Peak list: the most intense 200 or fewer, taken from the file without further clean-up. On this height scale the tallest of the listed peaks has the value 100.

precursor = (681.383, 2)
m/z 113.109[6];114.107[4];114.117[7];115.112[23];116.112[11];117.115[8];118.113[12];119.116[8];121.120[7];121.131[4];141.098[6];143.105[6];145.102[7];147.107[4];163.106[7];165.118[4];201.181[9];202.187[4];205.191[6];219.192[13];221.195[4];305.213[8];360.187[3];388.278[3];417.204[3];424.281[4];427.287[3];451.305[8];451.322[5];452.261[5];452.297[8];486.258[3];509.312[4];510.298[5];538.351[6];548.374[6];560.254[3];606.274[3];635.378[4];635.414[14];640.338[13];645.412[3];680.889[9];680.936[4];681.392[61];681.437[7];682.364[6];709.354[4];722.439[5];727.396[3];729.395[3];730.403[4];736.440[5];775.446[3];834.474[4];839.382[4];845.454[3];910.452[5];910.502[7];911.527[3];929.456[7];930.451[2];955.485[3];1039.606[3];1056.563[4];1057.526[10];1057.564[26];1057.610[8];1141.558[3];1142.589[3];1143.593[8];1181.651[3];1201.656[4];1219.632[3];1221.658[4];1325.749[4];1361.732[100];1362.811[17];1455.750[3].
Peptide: (itraq8)-FGMSPSK(itraq8), 90%
PTMs: an iTRAQ 8-plex tag on the N-terminus and an iTRAQ 8-plex tag on K7
Elemental formula: C47[13C]14H100N14[15N]2O16S
Monoisotopic mass: 1360.7634 Da
Measured neutral mass: 1360.751 Da
Labelled peaks: 451.322 is y1, 538.351 is y2, 635.414 is y3, 722.439 is y4, 910.502 is y6, 509.312 is b2, 640.338 is b3, 709.354 is b4-H2O, 424.281 is a1, 681.392 is p++, 305.213 is tag ion, 113.109 is tag reporter, 114.107 is tag reporter, 114.117 is tag reporter, 115.112 is tag reporter, 116.112 is tag reporter, 117.115 is tag reporter, 118.113 is tag reporter, 119.116 is tag reporter, 121.120 is tag reporter

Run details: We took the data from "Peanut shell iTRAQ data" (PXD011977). Species sampled: Arachis hypogaea. Sample details: run type: fraction series; material: shell; extract: high-pH reversed-phase peptide fraction; itraq channels: mixed treatment conditions. Digestion protease: trypsin. The peptides were measured on TripleTOF 5600.